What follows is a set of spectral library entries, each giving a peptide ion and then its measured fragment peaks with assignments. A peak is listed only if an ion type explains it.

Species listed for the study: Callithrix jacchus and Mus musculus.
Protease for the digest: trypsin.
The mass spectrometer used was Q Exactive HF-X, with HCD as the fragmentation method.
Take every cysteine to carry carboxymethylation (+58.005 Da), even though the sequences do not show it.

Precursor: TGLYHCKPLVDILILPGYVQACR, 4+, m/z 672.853
272.160 7 b3
318.144 17 internal PGY
328.184 6 internal LVD
342.202 13 internal DIL
407.171 32 y3
425.235 8 internal PLVD
476.216 29 y8^2
517.215 10 y4-H2O
518.203 15 y4-NH3
535.228 73 y4
634.296 47 y5
643.307 8 b11^2
643.809 8 b11^2+i
699.852 29 b12^2
756.396 29 b13^2
797.359 22 y6
812.933 10 b14^2
854.381 61 y7
861.393 9 b7
951.434 100 y8
1071.523 8 b9
1170.583 13 b10
1624.847 6 b14
Assignment confidence: 99%